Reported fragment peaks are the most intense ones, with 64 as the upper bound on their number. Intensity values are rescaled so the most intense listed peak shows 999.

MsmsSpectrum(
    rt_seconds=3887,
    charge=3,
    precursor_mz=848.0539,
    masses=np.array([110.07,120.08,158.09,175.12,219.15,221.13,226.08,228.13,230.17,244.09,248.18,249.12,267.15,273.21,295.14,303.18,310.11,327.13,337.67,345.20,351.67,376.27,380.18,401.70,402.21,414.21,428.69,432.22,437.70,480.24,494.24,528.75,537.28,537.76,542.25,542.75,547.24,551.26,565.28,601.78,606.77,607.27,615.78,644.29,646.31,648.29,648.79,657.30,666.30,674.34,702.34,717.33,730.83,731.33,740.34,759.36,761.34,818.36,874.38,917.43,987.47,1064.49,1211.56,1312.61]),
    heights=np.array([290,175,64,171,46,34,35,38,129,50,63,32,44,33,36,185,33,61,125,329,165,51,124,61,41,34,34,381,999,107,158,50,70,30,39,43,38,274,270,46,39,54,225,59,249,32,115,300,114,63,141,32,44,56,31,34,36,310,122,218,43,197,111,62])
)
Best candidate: (tmt)-N(deam)GYHGDLNETFFVGDVDEGAR (99%)
Chemical formula: C108[13C]4H161N28[15N]O39; Monoisotopic mass: 2541.1611 Da; Precursor error: -8.3 ppm; Cleavages seen: 19 of 20; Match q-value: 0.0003; Precursor neutral mass: 2541.140 Da
Peak identities: 437.70 [b6 2+] | 432.22 [y4] | 345.20 [b1] | 818.36 [y8] | 657.30 [b10-H2O 2+] | 110.07 [Imm-H] | 551.26 [b8 2+] | 565.28 [b3] | 646.31 [y6] | 615.78 [b9 2+] | 917.43 [y9] | 1064.49 [y10] | 303.18 [y3] | 120.08 [Imm-F] | 175.12 [y1] | 351.67 [b4 2+] | 494.24 [b7 2+] | 702.34 [b4] | 230.17 [cleaved tag] | 380.18 [b5 2+] | 874.38 [b6] | 666.30 [b10 2+] | 1211.56 [y11] | 537.28 [a3] | 158.09 [y1-NH3] | 674.34 [a4] | 1312.61 [y12] | 731.33 [b11-NH3 2+] | 607.27 [b9-NH3 2+] | 244.09 [internal NE] | 730.83 [b11-H2O 2+] | 267.15 [internal FF-CO] | 542.75 [b8-NH3 2+] | 987.47 [b7] | 402.21 [b2] | 606.77 [b9-H2O 2+] | 542.25 [b8-H2O 2+] | 547.24 [y5] | 228.13 [internal LN] | 295.14 [internal FF] | 761.34 [y7] | 226.08 [internal NE-H2O] | 414.21 [y4-H2O] | 221.13 [internal TF-CO] | 428.69 [b6-H2O 2+] | 759.36 [b5] | 310.11 [internal HGD] | 249.12 [internal TF]

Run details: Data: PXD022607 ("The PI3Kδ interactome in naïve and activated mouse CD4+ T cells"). Sample species: Mus musculus. Recorded for this sample: material: CD4+ T cell blasts; extract: streptavidin affinity purification; mixed: p110δ-AviTag vs control pull-down, unstimulated vs TCR-stimulated. The digesting enzyme was trypsin. Instrument: Q Exactive Plus; fragmentation: HCD.